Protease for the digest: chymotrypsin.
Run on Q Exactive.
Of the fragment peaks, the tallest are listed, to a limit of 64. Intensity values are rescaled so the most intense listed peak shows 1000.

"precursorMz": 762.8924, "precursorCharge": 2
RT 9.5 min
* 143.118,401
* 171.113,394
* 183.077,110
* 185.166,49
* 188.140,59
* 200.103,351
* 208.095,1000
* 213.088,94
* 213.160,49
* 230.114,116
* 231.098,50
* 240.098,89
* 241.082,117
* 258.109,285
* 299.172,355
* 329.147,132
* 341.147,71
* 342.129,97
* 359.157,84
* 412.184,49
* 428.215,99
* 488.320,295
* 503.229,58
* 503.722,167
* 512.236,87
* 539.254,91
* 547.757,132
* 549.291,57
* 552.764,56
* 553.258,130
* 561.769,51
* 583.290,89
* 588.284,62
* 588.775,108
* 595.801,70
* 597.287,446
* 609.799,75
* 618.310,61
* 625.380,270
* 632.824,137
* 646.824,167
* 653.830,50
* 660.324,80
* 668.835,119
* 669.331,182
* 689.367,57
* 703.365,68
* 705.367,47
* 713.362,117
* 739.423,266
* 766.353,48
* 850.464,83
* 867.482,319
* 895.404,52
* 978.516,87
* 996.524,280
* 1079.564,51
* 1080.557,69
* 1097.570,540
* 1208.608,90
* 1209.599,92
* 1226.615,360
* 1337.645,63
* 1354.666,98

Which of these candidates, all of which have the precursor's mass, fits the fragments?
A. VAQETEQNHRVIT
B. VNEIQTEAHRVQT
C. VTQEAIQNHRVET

Choice A (VAQETEQNHRVIT). The matched b and y ions number 16 for A, 2 for B and 3 for C.

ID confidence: confident, 99%
Matched peaks:
  488.320 y_4
  625.380 y_5
  739.423 y_6
  867.482 y_7
  996.524 y_8
  1097.570 y_9
  549.291 y_9^2+
  1226.615 y_10
  1354.666 y_11
  713.362 y_12^2+
  171.113 b_2
  299.172 b_3
  428.215 b_4
  597.287 b_10^2+
  646.824 b_11^2+
  703.365 b_12^2+
  978.516 y_8-H2O
  1079.564 y_9-H2O
  1208.608 y_10-H2O
  1209.599 y_10-NH3
  1337.645 y_11-NH3
  668.835 y_11-H2O^2+
  669.331 y_11-NH3^2+
  512.236 b_5-NH3
  588.284 b_10-H2O^2+
  588.775 b_10-NH3^2+
  143.118 a_2
  185.166 internal-VI-CO
  200.103 internal-AQ
  213.088 internal-ET-H2O
  213.160 internal-VI
  230.114 internal-QE-CO
  231.098 internal-ET
  240.098 internal-QE-H2O
  258.109 internal-QE
  329.147 internal-AQE
  341.147 internal-QET-H2O
  359.157 internal-QET